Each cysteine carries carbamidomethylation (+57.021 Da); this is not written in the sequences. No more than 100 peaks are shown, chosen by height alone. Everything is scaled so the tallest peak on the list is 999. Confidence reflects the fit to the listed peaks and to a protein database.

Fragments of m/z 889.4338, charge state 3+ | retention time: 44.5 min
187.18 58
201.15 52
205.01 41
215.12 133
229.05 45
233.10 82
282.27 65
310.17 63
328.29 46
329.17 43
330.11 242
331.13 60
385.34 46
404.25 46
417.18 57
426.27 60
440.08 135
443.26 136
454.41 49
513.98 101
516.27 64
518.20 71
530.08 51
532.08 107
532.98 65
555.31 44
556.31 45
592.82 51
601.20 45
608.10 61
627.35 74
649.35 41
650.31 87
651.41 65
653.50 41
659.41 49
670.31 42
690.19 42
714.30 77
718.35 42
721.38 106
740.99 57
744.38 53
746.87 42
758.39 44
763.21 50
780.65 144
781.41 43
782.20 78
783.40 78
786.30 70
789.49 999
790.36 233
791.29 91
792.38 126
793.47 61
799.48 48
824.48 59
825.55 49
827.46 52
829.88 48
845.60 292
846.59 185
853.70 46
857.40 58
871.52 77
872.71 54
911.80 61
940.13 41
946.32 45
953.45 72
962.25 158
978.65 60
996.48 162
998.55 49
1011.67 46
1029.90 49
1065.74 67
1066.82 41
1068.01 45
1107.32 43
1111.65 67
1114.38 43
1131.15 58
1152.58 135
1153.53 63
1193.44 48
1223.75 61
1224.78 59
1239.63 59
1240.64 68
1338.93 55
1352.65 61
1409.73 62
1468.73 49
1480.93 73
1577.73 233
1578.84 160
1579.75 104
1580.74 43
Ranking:
  (+42.01)-ATLDSDVTMIPAGEASSSVAASSSNKK (prob. 0.99)
Molecular formula: C109H184N30O45S
Theoretical neutral mass: 2665.2753 Da
Matched intensity: 40%
Bonds covered: 15 of 26
Order not shown by the fragments: A1-T2, S5-D6, T8-I10, S18-V19, S22-K27
Annotated peaks: y6 = 650.31, y7 = 721.38, y8 = 792.38, y10 = 978.65, y12 = 1152.58, y13 = 1223.75, y14 = 1352.65, y15 = 1409.73, y16^2 = 740.99, y17 = 1577.73, y17^2 = 789.49, y20^2 = 962.25, y21^2 = 1011.67, b2 = 215.12, b3 = 328.29, b4 = 443.26, b7 = 744.38, b3-H2O = 310.17, b6-H2O = 627.35, b8-H2O = 827.46, b12-H2O = 1239.63, a2 = 187.18, y24^3 or y17-H2O^2 = 780.65, y8 iso1 = 793.47, y12 iso1 = 1153.53, y13 iso1 = 1224.78, y17 iso1 = 1578.84

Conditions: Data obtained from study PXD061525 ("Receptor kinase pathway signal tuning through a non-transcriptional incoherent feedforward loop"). The sample derives from Arabidopsis thaliana. Enzyme used for proteolysis: trypsin. MS instrument: Orbitrap Fusion. Fragment m/z values are accurate only to about 0.5.